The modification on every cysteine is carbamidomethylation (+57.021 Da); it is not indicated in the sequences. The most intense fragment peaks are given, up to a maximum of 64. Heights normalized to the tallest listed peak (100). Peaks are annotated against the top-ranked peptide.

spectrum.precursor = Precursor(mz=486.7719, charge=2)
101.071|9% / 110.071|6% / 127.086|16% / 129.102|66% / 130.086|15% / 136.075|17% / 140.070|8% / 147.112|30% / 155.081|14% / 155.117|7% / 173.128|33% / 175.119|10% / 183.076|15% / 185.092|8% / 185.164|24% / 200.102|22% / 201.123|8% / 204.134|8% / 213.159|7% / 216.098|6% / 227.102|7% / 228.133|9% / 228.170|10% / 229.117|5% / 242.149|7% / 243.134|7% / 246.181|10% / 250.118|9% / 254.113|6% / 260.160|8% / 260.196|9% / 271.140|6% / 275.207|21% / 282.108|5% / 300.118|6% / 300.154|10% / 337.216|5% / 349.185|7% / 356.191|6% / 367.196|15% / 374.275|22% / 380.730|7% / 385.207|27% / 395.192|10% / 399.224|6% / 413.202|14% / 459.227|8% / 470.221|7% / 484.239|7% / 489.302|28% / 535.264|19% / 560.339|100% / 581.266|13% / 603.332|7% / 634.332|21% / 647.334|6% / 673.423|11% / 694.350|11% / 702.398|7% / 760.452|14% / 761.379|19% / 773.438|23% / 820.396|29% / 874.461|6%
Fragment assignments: imm. Q 101.071, y1-H2O 129.102, y1-NH3 130.086, y1 147.112, a2 185.092, y2 275.207, b3-H2O 282.108, b3 300.118, IAD internal 300.154, y6++ 337.216, y3 374.275, y7++ 380.730, a4 385.207, b4-H2O 395.192, IADV internal 399.224, b4 413.202, b5 484.239, y4 489.302, y5 560.339, y6 673.423, y7 760.452
Best candidate: (-17.03)-QTSIADVKK
How sure: 0.99
Error: +0.5 ppm
Intensity explained: 46%
Neutral mass: 971.529 Da
Stretches of unproven order: Q1-T2

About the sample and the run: The sample originates from Actinia fragacea. The sample: extract: SDT buffer protein extract, trypsin digest. Proteins were digested with trypsin. What were the spectra measured on? Q Exactive HF.